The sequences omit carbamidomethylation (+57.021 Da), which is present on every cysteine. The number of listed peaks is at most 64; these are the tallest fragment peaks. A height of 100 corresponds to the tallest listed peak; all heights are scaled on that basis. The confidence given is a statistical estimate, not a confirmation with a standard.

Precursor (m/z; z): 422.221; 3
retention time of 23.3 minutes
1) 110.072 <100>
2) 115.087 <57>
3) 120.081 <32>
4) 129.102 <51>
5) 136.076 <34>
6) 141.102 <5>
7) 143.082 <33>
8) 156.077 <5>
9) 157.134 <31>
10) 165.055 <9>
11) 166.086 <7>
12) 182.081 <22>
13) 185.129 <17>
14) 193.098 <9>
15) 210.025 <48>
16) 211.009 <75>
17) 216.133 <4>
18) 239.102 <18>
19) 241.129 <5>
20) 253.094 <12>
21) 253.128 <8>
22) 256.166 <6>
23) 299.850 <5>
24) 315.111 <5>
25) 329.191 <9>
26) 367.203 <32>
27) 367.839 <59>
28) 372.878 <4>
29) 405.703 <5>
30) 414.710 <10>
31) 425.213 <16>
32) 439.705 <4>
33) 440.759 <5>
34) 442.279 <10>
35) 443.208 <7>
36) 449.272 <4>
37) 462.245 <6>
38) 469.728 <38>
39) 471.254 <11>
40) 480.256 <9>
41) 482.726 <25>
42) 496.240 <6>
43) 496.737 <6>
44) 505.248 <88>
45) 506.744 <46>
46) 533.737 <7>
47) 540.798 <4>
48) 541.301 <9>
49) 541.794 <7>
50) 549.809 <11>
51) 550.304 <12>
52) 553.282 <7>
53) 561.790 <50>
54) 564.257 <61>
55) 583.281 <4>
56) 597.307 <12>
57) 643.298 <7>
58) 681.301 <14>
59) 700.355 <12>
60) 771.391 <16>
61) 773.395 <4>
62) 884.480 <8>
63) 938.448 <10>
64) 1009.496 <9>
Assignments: y1 +Y (182.08), y2 +G (239.10), y6 (681.30), y8 +TR (938.45), y8(2+) (469.73), y9 +A (1009.50), y9(2+) (505.25), y10(2+) +L (561.79), y11(2+) +A (597.31), b2 +AA (143.08), b3 +L (256.17), y9-H2O(2+) (496.24), y9-NH3(2+) (496.74), y10-NH3(2+) (553.28), a2 (115.09), internal-PGC (315.11), internal-ATR (329.19), internal-LATR (442.28), internal-PGCK (443.21), Imm-Y (136.08)
Best candidate: AALATRPGCKGY (99%)
Elemental formula: C54H89N17O16S
Monoisotopic mass: 1263.6394 Da
Share of listed intensity explained: 35%
From protein: Probable D-lactate dehydrogenase, mitochondrial (LDHD, Q86WU2)
Organism: Homo sapiens
Observed mass: 1263.641 Da

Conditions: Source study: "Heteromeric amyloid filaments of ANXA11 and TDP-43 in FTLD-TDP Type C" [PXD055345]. The analysed material came from Homo sapiens. Sample conditions: material: prefrontal cortex, sarkosyl-insoluble filament extract; clinical group: FTLD-TDP type C; extract: sarkosyl-insoluble, chymotrypsin digest; fraction: 3. Digestion of the proteins employed chymotrypsin. Fragmentation was carried out by HCD, with Q Exactive Plus as the instrument.